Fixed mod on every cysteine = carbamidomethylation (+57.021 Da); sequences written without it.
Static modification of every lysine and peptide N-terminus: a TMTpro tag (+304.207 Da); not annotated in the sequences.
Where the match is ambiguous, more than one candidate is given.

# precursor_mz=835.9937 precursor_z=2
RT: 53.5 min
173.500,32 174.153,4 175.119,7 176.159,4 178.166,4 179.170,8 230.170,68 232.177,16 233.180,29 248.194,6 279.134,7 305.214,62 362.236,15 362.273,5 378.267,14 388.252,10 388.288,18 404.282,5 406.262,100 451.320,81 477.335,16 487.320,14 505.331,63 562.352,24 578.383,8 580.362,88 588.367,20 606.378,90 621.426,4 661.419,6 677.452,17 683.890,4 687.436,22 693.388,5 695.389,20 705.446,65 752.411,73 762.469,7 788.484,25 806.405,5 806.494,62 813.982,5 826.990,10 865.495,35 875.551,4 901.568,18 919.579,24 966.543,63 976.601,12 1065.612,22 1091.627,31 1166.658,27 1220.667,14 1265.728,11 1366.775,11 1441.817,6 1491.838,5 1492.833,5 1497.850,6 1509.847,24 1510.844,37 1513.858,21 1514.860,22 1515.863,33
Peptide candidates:
- TVTVTLGDEK | 99%
Modifications: only the fixed ones; Calculated monoisotopic mass: 1669.9747 Da; Error: -1.1 ppm; Cleavages seen: 9 of 9; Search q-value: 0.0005; Taxon: Rattus norvegicus; Precursor neutral mass: 1669.973 Da
Peak labels: b1 406.262, b3 606.378, y2 580.362, y1 451.320, y4 752.411, b4 705.446, y6 966.543, b2 505.331, whole tag 305.214, b5 806.494, y5 865.495, b8 1091.627, y8 1166.658, b5-H2O 788.484, b6 919.579, y2-H2O 562.352, y7 1065.612, b4-H2O 687.436, y3 695.389, b3-H2O 588.367, b6-H2O 901.568, a4 677.452, a2 477.335, a1 378.267, b2-H2O 487.320, b9 1220.667, b7 976.601, y9 1265.728, precursor-H2O^2+ 826.990, a3 578.383

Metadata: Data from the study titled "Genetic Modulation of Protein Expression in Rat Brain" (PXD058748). The sample comes from Rattus norvegicus. Experimental condition: material: whole brain. Proteolysis was carried out with trypsin. The spectra come from Orbitrap Fusion, and fragmentation was by HCD.